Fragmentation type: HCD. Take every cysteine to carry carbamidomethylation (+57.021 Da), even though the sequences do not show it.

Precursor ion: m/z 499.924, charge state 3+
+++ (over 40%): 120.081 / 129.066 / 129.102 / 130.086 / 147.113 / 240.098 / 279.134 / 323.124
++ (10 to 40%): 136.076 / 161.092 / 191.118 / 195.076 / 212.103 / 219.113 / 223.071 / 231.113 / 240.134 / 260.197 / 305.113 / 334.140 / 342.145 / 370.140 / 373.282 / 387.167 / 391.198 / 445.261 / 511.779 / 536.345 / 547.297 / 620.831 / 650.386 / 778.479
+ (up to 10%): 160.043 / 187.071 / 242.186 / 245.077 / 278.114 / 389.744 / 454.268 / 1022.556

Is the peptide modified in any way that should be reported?
Modifications to report: none.

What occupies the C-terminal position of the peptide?
K, lysine.

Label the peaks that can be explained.
120.081 immonium F | 129.102 y1-H2O | 130.086 y1-NH3 | 136.076 immonium Y | 147.113 y1 | 187.071 int AD | 191.118 int FA-CO | 219.113 int FA | 240.098 b2-H2O | 242.186 y2-H2O | 245.077 int DE | 260.197 y2 | 278.114 int NY | 334.140 int FAD | 373.282 y3 | 387.167 b3-H2O | 389.744 y6^2 | 391.198 int NYL | 445.261 y7-H2O^2 | 454.268 y7^2 | 511.779 y8^2 | 536.345 y4 | 547.297 y9^2 | 620.831 y10^2 | 650.386 y5 | 778.479 y6 | 1022.556 y8

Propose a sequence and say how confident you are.
EQFADEKNYLIK - firm, 99%

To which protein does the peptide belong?
Calcium-binding protein 39-like (CAB39L, Q9H9S4), residues 316 to 327.

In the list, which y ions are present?
y1, y2, y3, y4, y5, y6, y7, y8, y9 and y10.

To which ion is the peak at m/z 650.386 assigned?
It is y5 at m/z 650.386: the last 5 residues (NYLIK), charge 1+.